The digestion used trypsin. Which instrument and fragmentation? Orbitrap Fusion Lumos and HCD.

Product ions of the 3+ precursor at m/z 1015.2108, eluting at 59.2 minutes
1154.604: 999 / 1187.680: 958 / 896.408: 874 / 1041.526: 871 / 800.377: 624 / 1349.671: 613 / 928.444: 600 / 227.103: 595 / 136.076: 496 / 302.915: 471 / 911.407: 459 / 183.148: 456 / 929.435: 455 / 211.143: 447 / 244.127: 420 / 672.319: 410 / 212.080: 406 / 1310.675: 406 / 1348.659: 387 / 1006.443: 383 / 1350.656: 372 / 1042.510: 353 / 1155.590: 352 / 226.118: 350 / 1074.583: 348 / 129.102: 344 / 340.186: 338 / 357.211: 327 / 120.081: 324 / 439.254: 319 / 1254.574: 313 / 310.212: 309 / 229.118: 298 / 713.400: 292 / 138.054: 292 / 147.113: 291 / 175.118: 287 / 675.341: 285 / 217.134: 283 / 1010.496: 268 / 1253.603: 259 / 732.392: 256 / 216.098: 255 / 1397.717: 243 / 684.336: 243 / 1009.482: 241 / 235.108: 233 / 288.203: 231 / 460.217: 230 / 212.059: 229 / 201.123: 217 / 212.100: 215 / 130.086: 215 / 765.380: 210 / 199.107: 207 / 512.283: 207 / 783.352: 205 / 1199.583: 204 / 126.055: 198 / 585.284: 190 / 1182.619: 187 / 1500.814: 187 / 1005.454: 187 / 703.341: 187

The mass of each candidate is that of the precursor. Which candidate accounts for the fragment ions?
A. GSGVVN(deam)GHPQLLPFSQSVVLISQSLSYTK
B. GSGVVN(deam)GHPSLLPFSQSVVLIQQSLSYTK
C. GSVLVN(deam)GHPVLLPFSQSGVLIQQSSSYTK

Candidate C. b and y ions matched: 1 for A, 1 for B and 14 for C.

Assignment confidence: probable, 90%
Fragment annotation:
* 120.081 = Imm-F
* 129.102 = y1-H2O
* 130.086 = y1-NH3
* 136.076 = Imm-Y
* 147.113 = y1
* 226.118 = b3-H2O
* 244.127 = b3
* 310.212 = int(PVL)
* 357.211 = b4
* 460.217 = int(PFSQ)
* 585.284 = y5
* 672.319 = y6
* 765.380 = b8
* 783.352 = y7-NH3
* 800.377 = y7
* 911.407 = y8-NH3
* 928.444 = y8
* 1041.526 = y9
* 1074.583 = b11
* 1154.604 = y10
* 1187.680 = b12
* 1310.675 = y12
* 1397.717 = y13
* 1500.814 = b15-H2O